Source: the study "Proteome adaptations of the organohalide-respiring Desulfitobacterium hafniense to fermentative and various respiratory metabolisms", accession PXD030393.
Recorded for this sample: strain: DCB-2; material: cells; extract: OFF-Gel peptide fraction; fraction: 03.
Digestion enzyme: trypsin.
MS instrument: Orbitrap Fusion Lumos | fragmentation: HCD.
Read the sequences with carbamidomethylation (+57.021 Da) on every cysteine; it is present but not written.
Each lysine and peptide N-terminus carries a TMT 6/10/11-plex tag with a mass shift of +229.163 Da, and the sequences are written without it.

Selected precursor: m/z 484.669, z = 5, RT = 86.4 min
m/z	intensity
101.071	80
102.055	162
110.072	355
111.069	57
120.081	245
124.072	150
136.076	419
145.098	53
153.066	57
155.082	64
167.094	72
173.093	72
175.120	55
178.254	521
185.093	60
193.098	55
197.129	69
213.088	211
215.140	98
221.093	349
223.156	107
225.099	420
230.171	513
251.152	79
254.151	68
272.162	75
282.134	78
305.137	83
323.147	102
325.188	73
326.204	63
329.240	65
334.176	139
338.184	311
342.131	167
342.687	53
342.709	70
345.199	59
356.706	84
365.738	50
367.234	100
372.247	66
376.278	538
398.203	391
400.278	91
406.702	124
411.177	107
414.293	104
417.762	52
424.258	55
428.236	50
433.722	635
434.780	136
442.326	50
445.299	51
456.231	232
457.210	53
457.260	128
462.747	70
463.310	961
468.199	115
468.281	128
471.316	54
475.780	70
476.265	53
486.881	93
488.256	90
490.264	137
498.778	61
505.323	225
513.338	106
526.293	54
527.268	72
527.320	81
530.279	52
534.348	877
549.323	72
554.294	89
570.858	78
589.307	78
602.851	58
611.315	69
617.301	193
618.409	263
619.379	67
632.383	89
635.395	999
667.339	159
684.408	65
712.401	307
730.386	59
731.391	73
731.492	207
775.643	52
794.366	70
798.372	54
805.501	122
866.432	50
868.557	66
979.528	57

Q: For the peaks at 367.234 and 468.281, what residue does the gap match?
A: Here the gap is 101.047, a match for threonine (T) with its residue mass of 101.048.

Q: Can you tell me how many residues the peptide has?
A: The peptide has 17 residues.

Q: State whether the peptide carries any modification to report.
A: Modifications to report: none.

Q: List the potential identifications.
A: HTPFPDEEAIGQHLIEK, confident, 99%

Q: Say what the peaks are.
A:
mz,ion
376.278,y1 +K
505.323,y2 +E
618.409,y3 +I
731.492,y4 +L
868.557,y5 +H
434.780,y5²⁺
527.320,y7²⁺ +GQ
619.379,y9²⁺ +AI
367.234,b1 +H
468.281,b2 +T
712.401,b4 +PF
356.706,b4²⁺
462.747,b6²⁺ +PD
527.268,b7²⁺ +E
684.408,a4
101.071,imm. Q
102.055,imm. E
110.072,imm. H
120.081,imm. F
230.171,whole tag

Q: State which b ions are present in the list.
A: b1, b2, b4, b6 and b7.

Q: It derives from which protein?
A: Trigger factor domain protein (Dhaf_0732, B8FW10), residues 272 to 288.